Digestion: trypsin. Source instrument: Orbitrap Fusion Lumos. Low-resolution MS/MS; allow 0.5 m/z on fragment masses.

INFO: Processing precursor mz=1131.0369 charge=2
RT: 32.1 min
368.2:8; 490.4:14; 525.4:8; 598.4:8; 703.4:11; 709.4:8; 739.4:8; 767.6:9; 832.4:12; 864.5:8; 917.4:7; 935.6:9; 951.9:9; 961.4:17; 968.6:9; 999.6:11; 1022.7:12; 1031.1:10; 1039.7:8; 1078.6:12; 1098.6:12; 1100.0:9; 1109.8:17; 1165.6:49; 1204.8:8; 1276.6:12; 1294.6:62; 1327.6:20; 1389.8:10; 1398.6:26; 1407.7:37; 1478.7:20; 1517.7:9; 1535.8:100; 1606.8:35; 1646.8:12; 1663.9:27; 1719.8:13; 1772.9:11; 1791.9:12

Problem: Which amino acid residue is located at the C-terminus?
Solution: It is arginine (R).

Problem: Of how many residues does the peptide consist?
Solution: A total of 20 residues.

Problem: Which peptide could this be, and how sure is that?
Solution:
#1 IVEQQQGAIEGFEEQAEAER [very high]

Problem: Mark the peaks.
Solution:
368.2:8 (?); 490.4:14 (?); 525.4:8 (?); 598.4:8 (b5); 703.4:11 (y6); 709.4:8 (b6-NH3); 739.4:8 (?); 767.6:9 (?); 832.4:12 (y7); 864.5:8 (?); 917.4:7 (?); 935.6:9 (?); 951.9:9 (?); 961.4:17 (y8); 968.6:9 (?); 999.6:11 (?); 1022.7:12 (?); 1031.1:10 (?); 1039.7:8 (?); 1078.6:12 (b10-H2O); 1098.6:12 (?); 1100.0:9 (?); 1109.8:17 (?); 1165.6:49 (y10); 1204.8:8 (?); 1276.6:12 (y11-H2O); 1294.6:62 (y11); 1327.6:20 (?); 1389.8:10 (?); 1398.6:26 (?); 1407.7:37 (y12); 1478.7:20 (y13); 1517.7:9 (y14-H2O); 1535.8:100 (y14); 1606.8:35 (?); 1646.8:12 (y15-NH3); 1663.9:27 (y15); 1719.8:13 (?); 1772.9:11 (?); 1791.9:12 (y16)

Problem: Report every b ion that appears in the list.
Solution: b5.

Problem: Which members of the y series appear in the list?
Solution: y6, y7, y8, y10, y11, y12, y13, y14, y15 and y16.

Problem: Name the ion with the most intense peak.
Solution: m/z: 1535.8 | Ion: y14 | Description: the last 14 residues (GAIEGFEEQAEAER), charge 1+